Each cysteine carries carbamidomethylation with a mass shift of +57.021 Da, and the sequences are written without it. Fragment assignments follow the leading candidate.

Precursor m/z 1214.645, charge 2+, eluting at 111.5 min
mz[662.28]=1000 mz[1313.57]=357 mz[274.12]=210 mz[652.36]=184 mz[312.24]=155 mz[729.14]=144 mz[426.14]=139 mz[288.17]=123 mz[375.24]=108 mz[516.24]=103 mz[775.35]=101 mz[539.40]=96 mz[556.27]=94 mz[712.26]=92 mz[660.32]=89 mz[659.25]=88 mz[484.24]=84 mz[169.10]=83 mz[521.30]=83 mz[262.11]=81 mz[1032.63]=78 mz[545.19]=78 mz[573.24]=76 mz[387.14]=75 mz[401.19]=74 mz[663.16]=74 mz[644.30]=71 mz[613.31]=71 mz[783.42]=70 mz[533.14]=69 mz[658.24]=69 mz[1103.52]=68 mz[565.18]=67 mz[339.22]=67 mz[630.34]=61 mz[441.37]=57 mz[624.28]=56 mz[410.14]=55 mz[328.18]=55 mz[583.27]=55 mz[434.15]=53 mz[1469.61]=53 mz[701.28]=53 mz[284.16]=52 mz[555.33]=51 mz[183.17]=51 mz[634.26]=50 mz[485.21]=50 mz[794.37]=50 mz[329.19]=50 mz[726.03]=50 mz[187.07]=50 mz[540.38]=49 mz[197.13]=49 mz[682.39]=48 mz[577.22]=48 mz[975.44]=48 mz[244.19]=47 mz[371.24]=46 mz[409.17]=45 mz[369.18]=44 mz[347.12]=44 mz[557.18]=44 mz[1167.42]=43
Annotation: y2-H2O = 244.19, y2 = 262.11, b3 = 274.12, b4-H2O = 369.18, y3 = 375.24, b4 = 387.14, b5 = 484.24, a6 = 555.33, b6 = 583.27, y5-H2O = 644.30, y5 = 662.28, y5 M+1 = 663.16, y6 = 775.35, b8-H2O = 794.37, y8 = 975.44, y9 = 1032.63, y10 = 1103.52, y12 = 1313.57
Candidate sequences:
#1 SGELPVDNFGVPLAGSLIPW(+3.99)IDK | probable
Modifications: oxidation to kynurenine on W20
Backbone bonds with an ion: 12 of 22
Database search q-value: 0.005
Precursor neutral mass: 2427.275 Da
Order not fixed by the main ion series: S1-E3, D7-V11, P12-L13, S16-L17, P19-W20, D22-K23

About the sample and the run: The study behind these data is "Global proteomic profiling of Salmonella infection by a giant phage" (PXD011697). This one is from Salmonella phage SPN3US. Sample details: material: cells; medium: M9CA medium with glucose. The digest was prepared with trypsin. Spectra from Orbitrap Fusion Lumos. MS2 resolution: low (0.5 m/z tolerance).